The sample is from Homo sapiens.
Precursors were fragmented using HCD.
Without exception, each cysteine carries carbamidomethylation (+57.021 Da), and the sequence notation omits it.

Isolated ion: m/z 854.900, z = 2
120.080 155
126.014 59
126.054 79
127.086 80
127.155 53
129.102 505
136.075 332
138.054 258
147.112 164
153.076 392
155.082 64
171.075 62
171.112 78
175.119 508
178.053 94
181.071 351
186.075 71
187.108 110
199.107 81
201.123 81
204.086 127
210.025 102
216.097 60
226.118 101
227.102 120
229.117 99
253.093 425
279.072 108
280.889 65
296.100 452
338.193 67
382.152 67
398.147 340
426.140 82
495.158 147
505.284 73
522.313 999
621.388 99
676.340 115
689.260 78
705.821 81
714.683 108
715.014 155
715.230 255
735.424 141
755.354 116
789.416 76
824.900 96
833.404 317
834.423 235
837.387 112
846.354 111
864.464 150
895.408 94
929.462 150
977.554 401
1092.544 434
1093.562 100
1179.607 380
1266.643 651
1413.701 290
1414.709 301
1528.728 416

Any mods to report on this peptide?
Yes (carbamylation on the N-terminus).

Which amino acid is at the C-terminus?
R, arginine.

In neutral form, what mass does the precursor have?
M = (m/z − 1.00728) × 2 = 1707.785 Da.

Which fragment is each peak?
175.119 = y1; 522.313 = y4; 621.388 = y5; 735.424 = y6; 864.464 = y7; 977.554 = y8; 1179.607 = y10; 1266.643 = y11; 1413.701 = y12; 1528.728 = y13; 181.071 = b1; 296.100 = b2; 505.284 = y4-NH3; 153.076 = a1; 201.123 = DL-CO internal; 229.117 = DL internal; 120.080 = Imm-F; 1414.709 = y12+i

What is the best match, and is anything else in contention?
1. (carb)-HDFSSDLENVPHLR | highly likely

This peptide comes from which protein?
Prolargin (PRELP, P51888), residues 340 to 353.

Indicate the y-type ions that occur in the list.
y1, y4, y5, y6, y7, y8, y10, y11, y12 and y13.